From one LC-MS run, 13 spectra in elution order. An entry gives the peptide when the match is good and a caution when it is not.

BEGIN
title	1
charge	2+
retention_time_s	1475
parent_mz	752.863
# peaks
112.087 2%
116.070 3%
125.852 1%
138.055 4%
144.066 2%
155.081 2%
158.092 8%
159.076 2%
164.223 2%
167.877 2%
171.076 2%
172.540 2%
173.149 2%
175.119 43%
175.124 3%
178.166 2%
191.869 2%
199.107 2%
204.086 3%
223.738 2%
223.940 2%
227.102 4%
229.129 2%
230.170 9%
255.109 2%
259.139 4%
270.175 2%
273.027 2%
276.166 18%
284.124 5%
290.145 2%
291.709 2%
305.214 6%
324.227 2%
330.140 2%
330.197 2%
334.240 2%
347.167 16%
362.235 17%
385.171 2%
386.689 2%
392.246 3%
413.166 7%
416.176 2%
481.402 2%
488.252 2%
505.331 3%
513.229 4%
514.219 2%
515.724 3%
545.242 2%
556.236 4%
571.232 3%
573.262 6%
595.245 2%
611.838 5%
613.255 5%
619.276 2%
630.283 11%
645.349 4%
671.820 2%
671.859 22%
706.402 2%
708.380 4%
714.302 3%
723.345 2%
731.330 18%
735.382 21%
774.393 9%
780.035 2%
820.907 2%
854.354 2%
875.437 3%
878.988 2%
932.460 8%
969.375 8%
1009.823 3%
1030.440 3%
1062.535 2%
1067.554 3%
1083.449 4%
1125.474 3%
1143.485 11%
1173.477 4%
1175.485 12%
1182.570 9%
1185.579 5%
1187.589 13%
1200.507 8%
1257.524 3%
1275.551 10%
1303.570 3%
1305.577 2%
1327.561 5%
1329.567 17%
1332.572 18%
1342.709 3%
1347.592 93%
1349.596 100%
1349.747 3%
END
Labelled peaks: y1 +R 175.119 | y2 +D 290.145 | y3 +G 347.167 | y5 +PE 573.262 | y6 +G 630.283 | y7 +T 731.330 | y10 +P(+15.99)GE 1030.440 | y10^2+ 515.724 | y11 +P(+15.99) 1143.485 | b1 +(+304.21)-G 362.235 | b4 +P(+15.99)P(+15.99)G 645.349 | b5 +E 774.393 | b6 +T 875.437 | b7 +G 932.460 | y1-NH3 158.092 | y3-NH3 330.140 | y5-NH3 556.236 | y6-NH3 613.255 | y7-NH3 714.302 | y11-H2O 1125.474 | a1 334.240 | int(P(+15.99)P(+15.99)G) 284.124 | int(ETGP) 385.171 | int(P(+15.99)P(+15.99)GE) 413.166 | int(P(+15.99)P(+15.99)GETG) 571.232 | imm. R-NH3 112.087 | whole tag 305.214
Call: (+304.21)-GP(+15.99)P(+15.99)GETGPEGDR 0.75

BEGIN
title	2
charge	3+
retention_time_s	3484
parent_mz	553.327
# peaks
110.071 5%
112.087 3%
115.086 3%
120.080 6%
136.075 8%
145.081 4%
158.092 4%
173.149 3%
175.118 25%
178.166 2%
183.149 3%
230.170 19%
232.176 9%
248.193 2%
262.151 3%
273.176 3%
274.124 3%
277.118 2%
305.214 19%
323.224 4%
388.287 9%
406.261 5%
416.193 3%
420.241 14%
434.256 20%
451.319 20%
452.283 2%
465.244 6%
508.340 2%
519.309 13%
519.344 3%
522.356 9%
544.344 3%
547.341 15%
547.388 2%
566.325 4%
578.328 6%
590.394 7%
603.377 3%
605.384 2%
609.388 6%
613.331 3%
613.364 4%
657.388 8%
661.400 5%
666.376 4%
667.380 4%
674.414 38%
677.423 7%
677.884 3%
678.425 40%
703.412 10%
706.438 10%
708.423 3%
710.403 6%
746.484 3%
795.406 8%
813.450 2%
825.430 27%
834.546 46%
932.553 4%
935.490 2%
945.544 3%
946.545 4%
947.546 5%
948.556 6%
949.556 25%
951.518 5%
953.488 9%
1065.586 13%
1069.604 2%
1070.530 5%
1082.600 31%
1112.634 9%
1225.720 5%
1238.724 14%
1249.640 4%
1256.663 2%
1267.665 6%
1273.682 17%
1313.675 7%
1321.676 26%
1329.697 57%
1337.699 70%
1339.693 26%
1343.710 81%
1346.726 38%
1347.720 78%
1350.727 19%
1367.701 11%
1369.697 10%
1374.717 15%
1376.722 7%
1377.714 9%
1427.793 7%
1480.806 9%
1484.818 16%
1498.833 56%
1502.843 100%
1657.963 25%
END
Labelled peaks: y5 708.423 | y8 +YQL 1112.634 | y9 +L 1225.720 | y9^2+ 613.364 | y1-NH3 158.092 | imm. Y 136.075
Call: (+304.21)-GALYQLIERIR and a sodium ion in place of a proton (+21.982 Da), position not fixed by the fragments 0.40

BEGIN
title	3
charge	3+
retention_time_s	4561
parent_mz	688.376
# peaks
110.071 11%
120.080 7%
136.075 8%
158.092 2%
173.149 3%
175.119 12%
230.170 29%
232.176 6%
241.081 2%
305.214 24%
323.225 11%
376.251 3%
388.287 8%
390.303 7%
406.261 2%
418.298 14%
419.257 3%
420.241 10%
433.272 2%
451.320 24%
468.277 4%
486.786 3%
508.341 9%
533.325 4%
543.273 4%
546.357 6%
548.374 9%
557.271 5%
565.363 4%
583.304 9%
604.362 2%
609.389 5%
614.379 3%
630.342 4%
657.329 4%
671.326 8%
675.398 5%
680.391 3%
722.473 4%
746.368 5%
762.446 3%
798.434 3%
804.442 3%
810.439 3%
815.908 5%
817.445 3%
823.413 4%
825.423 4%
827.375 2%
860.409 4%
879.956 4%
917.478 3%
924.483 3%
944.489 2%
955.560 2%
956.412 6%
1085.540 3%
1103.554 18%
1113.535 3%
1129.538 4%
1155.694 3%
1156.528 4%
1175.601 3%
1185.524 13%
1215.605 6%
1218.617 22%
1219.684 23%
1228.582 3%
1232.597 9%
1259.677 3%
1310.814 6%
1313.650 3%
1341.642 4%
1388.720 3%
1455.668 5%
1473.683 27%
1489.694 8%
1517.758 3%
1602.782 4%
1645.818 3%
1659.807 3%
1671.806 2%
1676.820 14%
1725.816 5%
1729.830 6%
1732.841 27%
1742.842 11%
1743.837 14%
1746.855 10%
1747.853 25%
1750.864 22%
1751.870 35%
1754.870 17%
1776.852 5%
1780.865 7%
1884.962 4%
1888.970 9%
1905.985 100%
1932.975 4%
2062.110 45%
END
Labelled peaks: y1 +K(+304.21) 451.320 | y2 +G 508.341 | y3 +T 609.389 | y4 +L 722.473 | y6^2+ +VE(+21.98) 486.786 | y9 +GTE 1259.677 | y9^2+ 630.342 | y10 +E 1388.720 | y11 +E 1517.758 | y12 +Q 1645.818 | y12^2+ 823.413 | b1 +(+304.21)-I 418.298 | b2 +Q 546.357 | b3 +E 675.398 | b4 +E 804.442 | b9 1341.642 | a1 390.303 | a9 1313.650 | whole tag 305.214
Call: (+304.21)-IQEEGTEVELTGK(+304.21) with a sodium ion in place of a proton (+21.982 Da) (unlocalised) 0.40

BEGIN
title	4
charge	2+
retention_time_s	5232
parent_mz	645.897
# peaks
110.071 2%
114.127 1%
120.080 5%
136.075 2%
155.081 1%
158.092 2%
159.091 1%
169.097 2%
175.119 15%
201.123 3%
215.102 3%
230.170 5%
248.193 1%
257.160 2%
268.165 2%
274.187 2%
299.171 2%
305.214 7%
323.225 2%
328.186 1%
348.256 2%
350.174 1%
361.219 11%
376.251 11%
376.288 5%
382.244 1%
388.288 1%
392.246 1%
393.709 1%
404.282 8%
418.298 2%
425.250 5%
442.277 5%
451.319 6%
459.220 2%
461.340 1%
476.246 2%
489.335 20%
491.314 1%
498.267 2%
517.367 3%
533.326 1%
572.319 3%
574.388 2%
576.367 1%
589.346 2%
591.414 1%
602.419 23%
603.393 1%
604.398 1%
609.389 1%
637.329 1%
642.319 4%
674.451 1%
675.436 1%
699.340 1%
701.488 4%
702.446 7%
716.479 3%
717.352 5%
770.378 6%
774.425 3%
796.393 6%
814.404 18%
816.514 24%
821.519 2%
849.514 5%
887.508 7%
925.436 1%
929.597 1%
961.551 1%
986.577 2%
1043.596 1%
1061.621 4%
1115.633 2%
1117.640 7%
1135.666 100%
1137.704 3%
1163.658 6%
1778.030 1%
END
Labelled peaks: y1 +R 175.119 | y2 +V 274.187 | y4 +PA 442.277 | y5 +F 589.346 | y7 +GQ 774.425 | y8 +L 887.508 | b1 +(+304.21)-V 404.282 | b2 +L 517.367 | b3 +G 574.388 | b4 +Q 702.446 | b5 +F 849.514 | y1-NH3 158.092 | y2-NH3 257.160 | y4-NH3 425.250 | y5-NH3 572.319 | a1 376.288 | a4 674.451 | a5 821.519 | imm. F 120.080 | whole tag 305.214
Call: (+304.21)-VLGQFPAVR 0.99
Share of listed intensity explained: 21%; Protein: Collagen alpha-3(VI) chain (Col6a3, E9PWQ3); Termini: one end was not made by the enzyme; Order not shown by the fragments: P6-A7

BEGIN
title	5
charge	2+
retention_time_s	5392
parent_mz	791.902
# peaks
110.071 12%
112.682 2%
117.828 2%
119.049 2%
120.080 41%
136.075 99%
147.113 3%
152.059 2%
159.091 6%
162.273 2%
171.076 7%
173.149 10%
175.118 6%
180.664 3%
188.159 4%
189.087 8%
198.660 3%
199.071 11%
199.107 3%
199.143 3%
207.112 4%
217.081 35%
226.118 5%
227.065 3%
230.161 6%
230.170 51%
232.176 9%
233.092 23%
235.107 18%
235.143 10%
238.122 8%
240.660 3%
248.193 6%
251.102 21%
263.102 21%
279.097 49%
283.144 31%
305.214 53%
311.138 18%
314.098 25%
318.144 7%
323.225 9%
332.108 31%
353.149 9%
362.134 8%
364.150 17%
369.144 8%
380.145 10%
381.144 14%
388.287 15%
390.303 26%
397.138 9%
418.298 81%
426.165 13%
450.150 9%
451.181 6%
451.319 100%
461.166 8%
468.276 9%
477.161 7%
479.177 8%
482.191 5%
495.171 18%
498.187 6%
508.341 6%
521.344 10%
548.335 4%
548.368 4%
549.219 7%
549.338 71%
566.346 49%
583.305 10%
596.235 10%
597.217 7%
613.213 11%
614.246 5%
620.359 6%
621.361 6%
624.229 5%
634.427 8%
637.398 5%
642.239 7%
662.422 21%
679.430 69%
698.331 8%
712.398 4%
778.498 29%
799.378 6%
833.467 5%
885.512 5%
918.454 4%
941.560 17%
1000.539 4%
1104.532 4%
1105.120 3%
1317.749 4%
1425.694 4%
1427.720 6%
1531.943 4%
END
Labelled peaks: y1 +K(+304.21) 451.319 | y2 +D 566.346 | y3 +L 679.430 | y4 +V 778.498 | y5 +Y 941.560 | b2 +YD 279.097 | b3 +T 380.145 | b4 +D 495.171 | b5 +F 642.239 | y2-H2O 548.335 | b3-H2O 362.134 | b4-H2O 477.161 | b5-H2O 624.229 | a2 251.102 | a5 614.246 | int(DTD-H2O) 314.098 | int(DTD) 332.108 | int(TDF) 364.150 | int(DFY) 426.165 | int(DTDF) 479.177 | imm. F 120.080 | imm. Y 136.075 | whole tag 305.214
Call: YDTDFYVLDK(+304.21) 0.99
Share of listed intensity explained: 46%; Protein: Aspartate--tRNA ligase, cytoplasmic (Dars1, Q922B2); Order not shown by the fragments: Y1-D2

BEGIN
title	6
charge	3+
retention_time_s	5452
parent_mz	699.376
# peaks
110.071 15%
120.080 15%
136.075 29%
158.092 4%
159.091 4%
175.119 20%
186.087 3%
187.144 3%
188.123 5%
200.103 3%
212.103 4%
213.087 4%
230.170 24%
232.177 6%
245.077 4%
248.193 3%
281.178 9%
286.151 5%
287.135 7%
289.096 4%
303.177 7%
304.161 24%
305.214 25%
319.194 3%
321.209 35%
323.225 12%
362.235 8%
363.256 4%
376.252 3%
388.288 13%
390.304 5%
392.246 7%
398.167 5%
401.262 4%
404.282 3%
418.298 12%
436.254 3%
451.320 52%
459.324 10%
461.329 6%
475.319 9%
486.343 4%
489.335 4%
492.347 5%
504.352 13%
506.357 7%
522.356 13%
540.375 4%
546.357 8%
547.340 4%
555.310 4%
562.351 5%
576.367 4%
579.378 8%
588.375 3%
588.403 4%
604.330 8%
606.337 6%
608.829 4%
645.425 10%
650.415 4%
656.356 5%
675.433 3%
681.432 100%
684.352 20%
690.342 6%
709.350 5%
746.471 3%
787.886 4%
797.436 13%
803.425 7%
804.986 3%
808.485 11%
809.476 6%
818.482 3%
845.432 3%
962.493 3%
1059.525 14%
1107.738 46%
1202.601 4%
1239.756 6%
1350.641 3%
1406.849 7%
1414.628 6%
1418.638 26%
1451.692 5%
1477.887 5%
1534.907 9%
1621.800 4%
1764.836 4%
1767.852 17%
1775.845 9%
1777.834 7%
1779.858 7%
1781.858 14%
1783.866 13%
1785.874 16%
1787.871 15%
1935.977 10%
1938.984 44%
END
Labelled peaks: y1 +K(+304.21) 451.320 | y2 +A 522.356 | y3^2+ +D 319.194 | y9 1350.641 | y10 +T 1451.692 | y12 +AV 1621.800 | b1 +(+304.21)-G 362.235 | b2 +L 475.319 | b3 +A 546.357 | b4 +V 645.425 | b5 +T 746.471 | imm. F 120.080 | whole tag 305.214
Call: (+304.21)-GLAVTFVSDENDAK(+304.21) with a sodium ion in place of a proton (+21.982 Da); the site is not settled 0.40

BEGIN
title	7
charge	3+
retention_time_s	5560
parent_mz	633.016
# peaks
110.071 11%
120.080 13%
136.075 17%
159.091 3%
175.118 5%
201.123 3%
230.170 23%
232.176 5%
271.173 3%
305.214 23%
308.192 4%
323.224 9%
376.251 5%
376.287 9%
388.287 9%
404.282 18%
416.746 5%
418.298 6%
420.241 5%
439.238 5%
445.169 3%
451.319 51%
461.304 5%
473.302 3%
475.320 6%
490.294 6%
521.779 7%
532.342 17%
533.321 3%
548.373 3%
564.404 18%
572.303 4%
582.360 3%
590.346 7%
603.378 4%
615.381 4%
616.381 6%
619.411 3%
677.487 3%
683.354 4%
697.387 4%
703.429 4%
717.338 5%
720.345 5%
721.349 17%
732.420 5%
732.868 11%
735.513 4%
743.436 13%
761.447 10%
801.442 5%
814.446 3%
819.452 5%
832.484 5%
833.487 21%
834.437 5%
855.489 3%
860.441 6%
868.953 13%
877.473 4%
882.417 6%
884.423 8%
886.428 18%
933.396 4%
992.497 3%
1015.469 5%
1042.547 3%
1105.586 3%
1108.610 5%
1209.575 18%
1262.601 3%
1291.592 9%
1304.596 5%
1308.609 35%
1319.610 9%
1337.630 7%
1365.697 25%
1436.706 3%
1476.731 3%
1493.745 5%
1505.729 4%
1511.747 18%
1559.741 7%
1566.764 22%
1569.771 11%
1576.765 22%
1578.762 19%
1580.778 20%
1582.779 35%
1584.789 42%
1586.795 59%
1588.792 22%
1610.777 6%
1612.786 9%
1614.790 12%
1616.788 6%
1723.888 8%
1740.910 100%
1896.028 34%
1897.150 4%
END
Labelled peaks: y1 +K(+304.21) 451.319 | y4 +E(+21.98)FQ 877.473 | y4^2+ 439.238 | y5 +D 992.497 | y6 +L 1105.586 | y8 +PY 1365.697 | y8^2+ 683.354 | y9 +Q 1493.745 | b1 +(+304.21)-V 404.282 | b2 +Q 532.342 | y4-NH3 860.441 | y9-NH3 1476.731 | a1 376.287 | imm. F 120.080 | imm. Y 136.075 | whole tag 305.214
Call: (+304.21)-VQPYLDEFQK(+304.21) with a sodium ion in place of a proton (+21.982 Da) (unlocalised) 0.90

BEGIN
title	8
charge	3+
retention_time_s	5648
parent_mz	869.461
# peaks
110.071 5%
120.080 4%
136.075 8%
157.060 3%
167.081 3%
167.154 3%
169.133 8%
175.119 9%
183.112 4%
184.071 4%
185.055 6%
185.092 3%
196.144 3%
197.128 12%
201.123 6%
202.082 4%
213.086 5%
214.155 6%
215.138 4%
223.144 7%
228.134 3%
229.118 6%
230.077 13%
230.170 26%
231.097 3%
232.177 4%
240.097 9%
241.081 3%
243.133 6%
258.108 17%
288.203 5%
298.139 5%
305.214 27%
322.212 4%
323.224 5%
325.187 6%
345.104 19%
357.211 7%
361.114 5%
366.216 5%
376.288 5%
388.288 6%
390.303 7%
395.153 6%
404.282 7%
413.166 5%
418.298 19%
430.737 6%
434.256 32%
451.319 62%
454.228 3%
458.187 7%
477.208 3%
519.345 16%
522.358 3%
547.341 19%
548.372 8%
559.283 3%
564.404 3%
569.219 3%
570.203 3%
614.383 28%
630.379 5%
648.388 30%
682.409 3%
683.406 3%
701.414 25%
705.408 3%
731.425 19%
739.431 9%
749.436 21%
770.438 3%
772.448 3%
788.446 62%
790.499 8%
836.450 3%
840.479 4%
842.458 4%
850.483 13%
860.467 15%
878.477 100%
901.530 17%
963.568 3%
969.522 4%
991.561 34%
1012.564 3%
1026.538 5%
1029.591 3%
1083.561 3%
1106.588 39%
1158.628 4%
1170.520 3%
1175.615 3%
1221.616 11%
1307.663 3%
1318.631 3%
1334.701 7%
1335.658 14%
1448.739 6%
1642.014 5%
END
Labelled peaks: y1 +K(+304.21) 451.319 | y2 +Y 614.383 | y3 +S 701.414 | y4 +S 788.446 | y5 +I 901.530 | y6 +Q 1029.591 | y7 +E 1158.628 | b1 +(+304.21)-E 434.256 | b2 +L 547.341 | b3 +T 648.388 | b4 +T 749.436 | b5 +E 878.477 | b6 +I 991.561 | b7 +D 1106.588 | b8 +N(+0.98) 1221.616 | b9 +N 1335.658 | b10 +I 1448.739 | y3-H2O 683.406 | y4-H2O 770.438 | y6-NH3 1012.564 | b3-H2O 630.379 | b4-H2O 731.425 | b5-H2O 860.467 | b9-NH3 1318.631 | a2 519.345 | a5 850.483 | a6 963.568 | a9 1307.663 | int(IS-H2O) 183.112 | int(LT-H2O) 197.128 | int(IS) 201.123 | int(N(+0.98)N-CO) 202.082 | int(TE-H2O) 213.086 | int(LT) 215.138 | int(NI) 228.134 | int(ID) 229.118 | int(N(+0.98)N) 230.077 | int(TE) 231.097 | int(EQ-H2O) 240.097 | int(EI) 243.133 | int(EQ) 258.108 | int(DN(+0.98)N) 345.104 | int(IDN(+0.98)N) 458.187 | imm. Y 136.075 | whole tag 305.214
Call: (+304.21)-ELTTEIDN(+0.98)NIEQISSYK(+304.21) 0.85 / (+304.21)-ELTTEIDNN(+0.98)IEQISSYK(+304.21) 0.10
Share of listed intensity explained: 72%; Protein: Keratin, type I cytoskeletal 10 (KRT10, P13645); Order not shown by the fragments: none

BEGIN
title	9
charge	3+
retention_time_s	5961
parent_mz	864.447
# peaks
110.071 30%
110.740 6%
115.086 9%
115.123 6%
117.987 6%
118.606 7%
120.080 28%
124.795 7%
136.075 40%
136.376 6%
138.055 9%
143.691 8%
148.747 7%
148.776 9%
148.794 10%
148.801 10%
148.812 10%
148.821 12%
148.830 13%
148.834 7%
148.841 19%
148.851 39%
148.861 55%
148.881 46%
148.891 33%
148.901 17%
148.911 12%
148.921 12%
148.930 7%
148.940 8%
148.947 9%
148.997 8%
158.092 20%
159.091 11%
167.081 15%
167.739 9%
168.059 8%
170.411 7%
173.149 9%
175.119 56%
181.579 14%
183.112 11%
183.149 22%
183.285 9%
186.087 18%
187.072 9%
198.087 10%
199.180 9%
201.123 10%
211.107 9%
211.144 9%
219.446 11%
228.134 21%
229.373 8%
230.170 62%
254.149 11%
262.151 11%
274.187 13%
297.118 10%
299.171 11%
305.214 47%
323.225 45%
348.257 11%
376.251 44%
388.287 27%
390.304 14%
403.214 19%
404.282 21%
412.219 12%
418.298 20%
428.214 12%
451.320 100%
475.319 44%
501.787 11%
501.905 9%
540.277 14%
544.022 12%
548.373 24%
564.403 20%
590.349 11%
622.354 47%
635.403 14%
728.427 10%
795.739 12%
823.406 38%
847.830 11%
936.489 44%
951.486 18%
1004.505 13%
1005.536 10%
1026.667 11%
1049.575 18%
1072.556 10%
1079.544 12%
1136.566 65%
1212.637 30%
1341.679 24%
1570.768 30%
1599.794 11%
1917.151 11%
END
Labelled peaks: y1 +R 175.119 | y2 +V 274.187 | y7 823.406 | y8 +L 936.489 | y9 +I 1049.575 | y10 +Y 1212.637 | y11 +E 1341.679 | b1 +(+304.21)-A 376.251 | b2 +V 475.319 | b3 +M(+15.99) 622.354 | b6 +NSQ 951.486 | b7 +Q 1079.544 | b8 +G 1136.566 | y1-NH3 158.092 | a1 348.257 | int(QGI) 299.171 | int(QGIE) 428.214 | imm. Y 136.075 | whole tag 305.214
Call: (+304.21)-AVM(+15.99)NSQQGIEYILSNQGYVR selected as M+1 0.99
Share of listed intensity explained: 32%; Protein: Inverted formin-2 (Inf2, Q0GNC1); Order not shown by the fragments: N4-Q6, S14-Y18

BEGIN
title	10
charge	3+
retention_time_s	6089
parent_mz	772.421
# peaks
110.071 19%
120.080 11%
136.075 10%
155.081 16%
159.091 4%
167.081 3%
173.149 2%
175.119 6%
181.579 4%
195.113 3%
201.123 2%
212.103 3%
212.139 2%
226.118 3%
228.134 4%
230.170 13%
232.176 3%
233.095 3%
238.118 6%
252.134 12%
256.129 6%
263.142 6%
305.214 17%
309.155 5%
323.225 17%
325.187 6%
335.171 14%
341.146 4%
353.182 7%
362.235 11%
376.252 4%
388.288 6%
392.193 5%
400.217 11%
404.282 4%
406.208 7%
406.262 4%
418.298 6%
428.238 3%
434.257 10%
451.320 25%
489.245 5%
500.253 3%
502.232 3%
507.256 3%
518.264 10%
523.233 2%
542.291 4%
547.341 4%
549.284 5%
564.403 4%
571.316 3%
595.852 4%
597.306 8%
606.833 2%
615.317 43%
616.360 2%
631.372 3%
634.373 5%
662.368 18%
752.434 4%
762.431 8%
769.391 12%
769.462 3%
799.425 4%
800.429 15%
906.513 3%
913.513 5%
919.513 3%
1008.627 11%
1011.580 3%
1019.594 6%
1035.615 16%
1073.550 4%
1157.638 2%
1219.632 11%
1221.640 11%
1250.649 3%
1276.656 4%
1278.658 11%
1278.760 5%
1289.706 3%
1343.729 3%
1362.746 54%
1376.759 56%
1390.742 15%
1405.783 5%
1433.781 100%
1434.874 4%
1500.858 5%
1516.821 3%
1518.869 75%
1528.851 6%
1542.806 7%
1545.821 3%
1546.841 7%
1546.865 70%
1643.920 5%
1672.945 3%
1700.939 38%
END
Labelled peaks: y2 +ML 263.142 | y5 +PGT 518.264 | y6 +P 615.317 | y8 +PG 769.391 | b1 +(+304.21)-G 362.235 | b5 769.462 | b10^2+ 595.852 | b11^2+ +A 631.372 | b12 +D 1376.759 | b13 +G 1433.781 | b14 +L 1546.865 | b15 +P 1643.920 | b16 +G 1700.939 | y5-H2O 500.253 | y6-H2O 597.306 | b5-NH3 752.434 | b7-NH3 906.513 | b8-NH3 1019.594 | b14-H2O 1528.851 | a13 1405.783 | a14 1518.869 | a16 1672.945 | int(PGA) 226.118 | int(PGT-H2O) 238.118 | int(PPG) 252.134 | int(PGT) 256.129 | int(GPPG) 309.155 | int(GLPG) 325.187 | int(PGAD) 341.146 | int(PPGT) 353.182 | int(PGPPG) 406.208 | int(PGPPGT) 507.256 | whole tag 305.214
Call: (+304.21)-GPPGRPGLPGADGLPGPPGTML 0.99
Share of listed intensity explained: 53%; Termini: one end was not made by the enzyme; Order not shown by the fragments: P2-R5, P6-G10, P18-T20, M21-L22

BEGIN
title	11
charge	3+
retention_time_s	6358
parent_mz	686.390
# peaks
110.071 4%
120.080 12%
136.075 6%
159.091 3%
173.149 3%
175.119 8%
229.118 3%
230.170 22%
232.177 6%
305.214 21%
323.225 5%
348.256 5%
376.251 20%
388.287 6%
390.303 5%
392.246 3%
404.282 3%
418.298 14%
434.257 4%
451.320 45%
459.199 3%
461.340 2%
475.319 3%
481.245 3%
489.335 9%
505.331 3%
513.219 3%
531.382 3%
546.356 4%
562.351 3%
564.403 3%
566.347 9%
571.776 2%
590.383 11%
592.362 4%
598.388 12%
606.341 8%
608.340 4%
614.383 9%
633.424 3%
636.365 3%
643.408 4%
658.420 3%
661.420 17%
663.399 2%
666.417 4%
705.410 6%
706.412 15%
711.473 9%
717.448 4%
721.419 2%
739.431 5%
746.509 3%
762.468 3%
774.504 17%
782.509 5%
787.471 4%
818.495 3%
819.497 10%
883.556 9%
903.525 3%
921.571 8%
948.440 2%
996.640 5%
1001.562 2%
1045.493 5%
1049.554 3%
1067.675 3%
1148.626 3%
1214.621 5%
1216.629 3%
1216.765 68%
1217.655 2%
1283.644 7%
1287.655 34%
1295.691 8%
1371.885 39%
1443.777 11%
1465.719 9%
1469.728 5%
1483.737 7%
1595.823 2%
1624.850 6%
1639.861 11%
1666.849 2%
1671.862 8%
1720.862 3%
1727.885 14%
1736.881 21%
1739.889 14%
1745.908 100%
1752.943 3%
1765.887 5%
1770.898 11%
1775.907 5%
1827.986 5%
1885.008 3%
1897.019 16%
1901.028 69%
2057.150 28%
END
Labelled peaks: y1 +K(+304.21) 451.320 | y2 +Y 614.383 | y6 1049.554 | y7 +V 1148.626 | y8 +F 1295.691 | y12 1639.861 | b1 +(+304.21)-L 418.298 | b2 +G 475.319 | b3 +S 562.351 | b4 +T 663.399 | b5 +V 762.468 | b11 1443.777 | y5-NH3^2+ 481.245 | a1 390.303 | precursor 2057.150 | imm. F 120.080 | imm. Y 136.075 | whole tag 305.214
Call: (+304.21)-LGSTVFVANLDYK(+304.21), carrying a sodium ion in place of a proton (+21.982 Da) at an undetermined site 0.40

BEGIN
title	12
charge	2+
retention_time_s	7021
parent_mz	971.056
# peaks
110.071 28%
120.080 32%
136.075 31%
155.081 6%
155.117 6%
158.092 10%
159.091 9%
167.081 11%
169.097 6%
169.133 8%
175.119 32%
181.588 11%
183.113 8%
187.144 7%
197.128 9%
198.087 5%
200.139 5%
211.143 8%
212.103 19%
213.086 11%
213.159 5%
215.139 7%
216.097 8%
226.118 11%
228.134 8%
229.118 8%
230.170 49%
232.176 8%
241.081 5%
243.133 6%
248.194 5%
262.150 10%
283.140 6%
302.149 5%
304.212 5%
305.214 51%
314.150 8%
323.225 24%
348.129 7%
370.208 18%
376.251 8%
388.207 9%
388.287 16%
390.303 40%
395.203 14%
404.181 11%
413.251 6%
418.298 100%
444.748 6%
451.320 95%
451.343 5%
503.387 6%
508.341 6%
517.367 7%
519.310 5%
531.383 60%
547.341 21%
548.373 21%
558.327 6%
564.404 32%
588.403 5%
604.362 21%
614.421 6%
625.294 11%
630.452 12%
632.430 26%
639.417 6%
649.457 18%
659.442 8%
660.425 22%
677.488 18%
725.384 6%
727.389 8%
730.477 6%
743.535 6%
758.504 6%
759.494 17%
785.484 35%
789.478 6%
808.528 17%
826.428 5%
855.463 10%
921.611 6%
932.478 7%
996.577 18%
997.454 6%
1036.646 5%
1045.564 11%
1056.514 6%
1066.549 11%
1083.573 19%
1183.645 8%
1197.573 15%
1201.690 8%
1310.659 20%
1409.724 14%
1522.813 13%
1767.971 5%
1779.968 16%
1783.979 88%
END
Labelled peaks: y1 +R 175.119 | y3 +GY 395.203 | y5 +TE 625.294 | y9 997.454 | y11 +TV 1197.573 | y12 +I 1310.659 | y13 +V 1409.724 | y14 +L 1522.813 | b1 +(+304.21)-L 418.298 | b2 +L 531.383 | b3 +V 630.452 | b4 +I 743.535 | y1-NH3 158.092 | y7-H2O^2+ 404.181 | a1 390.303 | a2 503.387 | imm. Y 136.075 | whole tag 305.214
Call: (+304.21)-LLVITVATAETEGYR selected as M+1 0.99
Share of listed intensity explained: 29%; Protein: Multifunctional procollagen lysine hydroxylase and glycosyltransferase LH3 (Plod3, Q9R0E1); Order not shown by the fragments: T5-V6, A7-E10, T11-E12, G13-Y14

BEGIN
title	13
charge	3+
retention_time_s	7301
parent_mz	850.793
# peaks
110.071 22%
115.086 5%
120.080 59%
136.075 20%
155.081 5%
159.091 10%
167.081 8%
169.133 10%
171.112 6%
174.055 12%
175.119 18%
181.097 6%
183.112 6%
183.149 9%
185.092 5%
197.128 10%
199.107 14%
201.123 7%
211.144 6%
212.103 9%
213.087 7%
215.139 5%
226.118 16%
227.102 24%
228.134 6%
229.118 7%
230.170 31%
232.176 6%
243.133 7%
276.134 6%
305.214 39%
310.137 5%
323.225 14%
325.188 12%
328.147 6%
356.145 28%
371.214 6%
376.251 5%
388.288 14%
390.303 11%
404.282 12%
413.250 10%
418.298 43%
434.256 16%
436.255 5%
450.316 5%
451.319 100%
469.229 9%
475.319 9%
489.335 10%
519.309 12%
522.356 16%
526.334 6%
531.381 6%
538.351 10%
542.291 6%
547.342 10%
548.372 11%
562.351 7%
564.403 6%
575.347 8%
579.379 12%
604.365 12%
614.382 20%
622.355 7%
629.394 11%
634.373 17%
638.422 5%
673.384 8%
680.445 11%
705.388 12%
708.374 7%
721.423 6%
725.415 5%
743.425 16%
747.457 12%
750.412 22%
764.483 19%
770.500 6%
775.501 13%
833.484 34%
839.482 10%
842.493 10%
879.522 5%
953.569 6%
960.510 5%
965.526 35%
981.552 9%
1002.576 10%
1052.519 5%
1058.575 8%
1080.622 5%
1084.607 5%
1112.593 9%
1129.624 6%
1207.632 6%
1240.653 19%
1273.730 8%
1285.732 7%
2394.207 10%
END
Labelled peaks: y1 +K(+304.21) 451.319 | y2 +Y 614.382 | y3 +E 743.425 | y4 +V 842.493 | b1 +(+304.21)-E 434.256 | b2 +I 547.342 | b3 +S 634.373 | b4 +L 747.457 | b5 +W(+31.99) 965.526 | b6 +F 1112.593 | b7 +Q 1240.653 | y3-H2O 725.415 | int(PEE) 356.145 | int(PEEL) 469.229 | imm. F 120.080 | imm. Y 136.075 | imm. W 159.091 | whole tag 305.214
Call: (+304.21)-EISLW(+31.99)FQPEELVEYK(+304.21) 0.90
Share of listed intensity explained: 35%; Protein: Nucleoside diphosphate kinase A (Nme1, P15532); Order not shown by the fragments: P8-L11

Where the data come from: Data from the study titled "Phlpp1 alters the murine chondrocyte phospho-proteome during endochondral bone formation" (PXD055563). The sample under study is from Mus musculus. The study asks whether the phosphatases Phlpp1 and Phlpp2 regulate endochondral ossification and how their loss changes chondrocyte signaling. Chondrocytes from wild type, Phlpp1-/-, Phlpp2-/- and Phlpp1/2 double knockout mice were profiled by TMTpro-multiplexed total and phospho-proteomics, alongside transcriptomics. Enzyme: trypsin. The spectra were recorded on Orbitrap Fusion Lumos.